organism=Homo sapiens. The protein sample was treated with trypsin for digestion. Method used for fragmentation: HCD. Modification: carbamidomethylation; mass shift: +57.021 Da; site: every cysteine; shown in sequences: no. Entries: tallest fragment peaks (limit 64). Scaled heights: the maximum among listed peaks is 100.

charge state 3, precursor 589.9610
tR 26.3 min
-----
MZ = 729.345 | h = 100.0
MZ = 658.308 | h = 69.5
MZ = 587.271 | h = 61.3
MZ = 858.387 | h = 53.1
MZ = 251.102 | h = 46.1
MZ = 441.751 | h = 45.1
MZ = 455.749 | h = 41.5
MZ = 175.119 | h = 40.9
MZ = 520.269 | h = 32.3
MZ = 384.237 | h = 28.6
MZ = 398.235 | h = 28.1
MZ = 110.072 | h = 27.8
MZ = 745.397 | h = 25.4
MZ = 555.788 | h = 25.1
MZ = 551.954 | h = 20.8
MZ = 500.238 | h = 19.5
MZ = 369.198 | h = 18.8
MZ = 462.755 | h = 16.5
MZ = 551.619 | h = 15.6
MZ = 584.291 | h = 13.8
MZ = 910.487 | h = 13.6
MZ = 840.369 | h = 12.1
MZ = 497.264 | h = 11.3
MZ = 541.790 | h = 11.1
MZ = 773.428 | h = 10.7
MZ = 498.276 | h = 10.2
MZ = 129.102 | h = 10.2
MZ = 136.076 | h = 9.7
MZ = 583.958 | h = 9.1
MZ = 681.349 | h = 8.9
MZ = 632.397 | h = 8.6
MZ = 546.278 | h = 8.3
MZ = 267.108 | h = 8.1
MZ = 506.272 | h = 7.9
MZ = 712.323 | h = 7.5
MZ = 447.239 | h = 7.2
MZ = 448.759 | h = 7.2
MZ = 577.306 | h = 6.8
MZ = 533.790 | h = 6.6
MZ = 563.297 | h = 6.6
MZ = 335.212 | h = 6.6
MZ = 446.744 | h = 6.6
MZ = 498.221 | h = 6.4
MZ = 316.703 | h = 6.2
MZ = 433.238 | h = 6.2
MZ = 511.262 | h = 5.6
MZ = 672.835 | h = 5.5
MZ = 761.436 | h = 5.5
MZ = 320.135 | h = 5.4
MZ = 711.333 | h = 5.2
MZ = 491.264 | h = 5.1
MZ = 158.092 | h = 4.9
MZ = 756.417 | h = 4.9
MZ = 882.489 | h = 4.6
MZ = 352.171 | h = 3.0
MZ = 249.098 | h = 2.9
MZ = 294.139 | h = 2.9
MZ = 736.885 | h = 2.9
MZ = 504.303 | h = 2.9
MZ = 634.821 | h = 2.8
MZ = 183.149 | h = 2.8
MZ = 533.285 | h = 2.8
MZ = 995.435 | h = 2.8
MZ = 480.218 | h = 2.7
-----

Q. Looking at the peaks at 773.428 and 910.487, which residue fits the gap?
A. Subtraction gives 137.059, which matches the residue mass of histidine (H) (137.059).

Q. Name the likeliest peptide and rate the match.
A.
1. DYKRPLHEAASMGHR - 99%

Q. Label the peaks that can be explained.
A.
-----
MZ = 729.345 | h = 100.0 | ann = y7
MZ = 658.308 | h = 69.5 | ann = y6
MZ = 587.271 | h = 61.3 | ann = y5
MZ = 858.387 | h = 53.1 | ann = y8
MZ = 251.102 | h = 46.1 | ann = a2
MZ = 441.751 | h = 45.1 | ann = unknown
MZ = 455.749 | h = 41.5 | ann = b7++
MZ = 175.119 | h = 40.9 | ann = y1
MZ = 520.269 | h = 32.3 | ann = b8++
MZ = 384.237 | h = 28.6 | ann = unknown
MZ = 398.235 | h = 28.1 | ann = unknown
MZ = 110.072 | h = 27.8 | ann = immonium H
MZ = 745.397 | h = 25.4 | ann = y13++
MZ = 555.788 | h = 25.1 | ann = b9++
MZ = 551.954 | h = 20.8 | ann = y14+++ M+1
MZ = 500.238 | h = 19.5 | ann = y4
MZ = 369.198 | h = 18.8 | ann = y3
MZ = 462.755 | h = 16.5 | ann = unknown
MZ = 551.619 | h = 15.6 | ann = y14+++
MZ = 584.291 | h = 13.8 | ann = precursor-NH3+++
MZ = 910.487 | h = 13.6 | ann = b7
MZ = 840.369 | h = 12.1 | ann = y8-H2O
MZ = 497.264 | h = 11.3 | ann = y13+++
MZ = 541.790 | h = 11.1 | ann = unknown
MZ = 773.428 | h = 10.7 | ann = b6
MZ = 498.276 | h = 10.2 | ann = unknown
MZ = 129.102 | h = 10.2 | ann = unknown
MZ = 136.076 | h = 9.7 | ann = immonium Y
MZ = 583.958 | h = 9.1 | ann = precursor-H2O+++
MZ = 681.349 | h = 8.9 | ann = y12++
MZ = 632.397 | h = 8.6 | ann = unknown
MZ = 546.278 | h = 8.3 | ann = unknown
MZ = 267.108 | h = 8.1 | ann = internal-HE
MZ = 506.272 | h = 7.9 | ann = unknown
MZ = 712.323 | h = 7.5 | ann = y7-NH3
MZ = 447.239 | h = 7.2 | ann = b7-NH3++
MZ = 448.759 | h = 7.2 | ann = unknown
MZ = 577.306 | h = 6.8 | ann = unknown
MZ = 533.790 | h = 6.6 | ann = unknown
MZ = 563.297 | h = 6.6 | ann = b4
MZ = 335.212 | h = 6.6 | ann = unknown
MZ = 446.744 | h = 6.6 | ann = b7-H2O++
MZ = 498.221 | h = 6.4 | ann = y9++
MZ = 316.703 | h = 6.2 | ann = unknown
MZ = 433.238 | h = 6.2 | ann = unknown
MZ = 511.262 | h = 5.6 | ann = b8-H2O++
MZ = 672.835 | h = 5.5 | ann = y12-NH3++
MZ = 761.436 | h = 5.5 | ann = unknown
MZ = 320.135 | h = 5.4 | ann = unknown
MZ = 711.333 | h = 5.2 | ann = y7-H2O
MZ = 491.264 | h = 5.1 | ann = unknown
MZ = 158.092 | h = 4.9 | ann = y1-NH3
MZ = 756.417 | h = 4.9 | ann = unknown
MZ = 882.489 | h = 4.6 | ann = a7
MZ = 352.171 | h = 3.0 | ann = y3-NH3
MZ = 249.098 | h = 2.9 | ann = internal-HE-H2O
MZ = 294.139 | h = 2.9 | ann = y5++
MZ = 736.885 | h = 2.9 | ann = y13-NH3++
MZ = 504.303 | h = 2.9 | ann = internal-RPLH
MZ = 634.821 | h = 2.8 | ann = b11++
MZ = 183.149 | h = 2.8 | ann = unknown
MZ = 533.285 | h = 2.8 | ann = unknown
MZ = 995.435 | h = 2.8 | ann = unknown
MZ = 480.218 | h = 2.7 | ann = unknown
-----